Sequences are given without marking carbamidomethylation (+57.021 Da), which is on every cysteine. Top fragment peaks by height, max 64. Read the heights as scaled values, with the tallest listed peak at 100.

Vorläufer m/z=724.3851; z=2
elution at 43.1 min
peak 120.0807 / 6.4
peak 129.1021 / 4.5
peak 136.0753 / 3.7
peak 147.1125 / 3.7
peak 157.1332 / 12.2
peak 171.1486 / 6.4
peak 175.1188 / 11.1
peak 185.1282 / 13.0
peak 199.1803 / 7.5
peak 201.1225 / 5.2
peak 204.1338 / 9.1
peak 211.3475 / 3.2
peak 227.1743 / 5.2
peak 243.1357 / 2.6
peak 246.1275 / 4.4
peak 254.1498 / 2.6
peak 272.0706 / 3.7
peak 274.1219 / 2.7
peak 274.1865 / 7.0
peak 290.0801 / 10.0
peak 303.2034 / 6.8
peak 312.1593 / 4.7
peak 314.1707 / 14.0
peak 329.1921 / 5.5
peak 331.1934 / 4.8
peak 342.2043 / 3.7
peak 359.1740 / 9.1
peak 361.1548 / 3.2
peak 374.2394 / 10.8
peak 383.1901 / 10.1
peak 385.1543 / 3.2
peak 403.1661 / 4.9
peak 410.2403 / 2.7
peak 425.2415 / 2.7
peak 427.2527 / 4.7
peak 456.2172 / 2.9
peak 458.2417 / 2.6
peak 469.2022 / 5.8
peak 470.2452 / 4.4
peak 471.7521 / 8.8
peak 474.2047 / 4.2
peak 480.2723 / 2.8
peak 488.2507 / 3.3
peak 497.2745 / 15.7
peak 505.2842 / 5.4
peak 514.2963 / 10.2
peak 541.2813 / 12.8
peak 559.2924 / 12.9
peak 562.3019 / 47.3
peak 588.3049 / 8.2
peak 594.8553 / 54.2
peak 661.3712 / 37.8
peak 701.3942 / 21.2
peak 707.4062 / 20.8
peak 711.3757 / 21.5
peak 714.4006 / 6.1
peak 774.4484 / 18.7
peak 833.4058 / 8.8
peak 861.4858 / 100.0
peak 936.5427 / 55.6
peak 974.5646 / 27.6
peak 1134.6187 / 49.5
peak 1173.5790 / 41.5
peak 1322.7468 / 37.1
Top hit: ALECISLVGMAVGK
Conf.: confident
Mods: only the fixed ones; Precursor mass error: -1.2 ppm; Share of listed intensity explained: 45%; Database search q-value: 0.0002; From protein: TOG domain-containing protein (PPAR00522_LOCUS16125, A0A7S0VCH6); Precursor neutral mass: 1446.756 Da
Interpreted peaks:
mz,ion
861.4858,y(9)
562.3019,y(6)
661.3712,y(7)
974.5646,y(10)
774.4484,y(8)
314.1707,b(3)
185.1282,b(2)
559.2924,y(11)-NH3^2+
157.1332,a(2)
374.2394,y(4)
290.0801,internal EC
359.1740,internal VGMA
204.1338,y(2)
303.2034,y(3)
505.2842,y(5)
201.1225,internal IS
403.1661,internal LEC
331.1934,y(7)^2+
129.1021,y(1)-H2O
246.1275,internal CI-CO
474.2047,b(4)
147.1125,y(1)
272.0706,internal EC-H2O
488.2507,y(5)-NH3
361.1548,internal CIS
385.1543,internal LEC-H2O
274.1219,internal CI
243.1357,internal LE

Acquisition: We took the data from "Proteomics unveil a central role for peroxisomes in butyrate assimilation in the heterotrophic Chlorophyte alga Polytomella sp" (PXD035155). The analysed material came from Polytomella sp. SAG 198.80. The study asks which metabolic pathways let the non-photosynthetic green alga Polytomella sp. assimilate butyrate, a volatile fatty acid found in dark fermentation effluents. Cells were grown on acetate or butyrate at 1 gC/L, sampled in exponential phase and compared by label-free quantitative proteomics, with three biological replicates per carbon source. Sample conditions: strain: SAG 198.80; material: cells; medium: HBP medium with butyrate (1 gC/L); time: exponential growth phase. Digest: trypsin. Measurements were performed with Q Exactive HF as the instrument.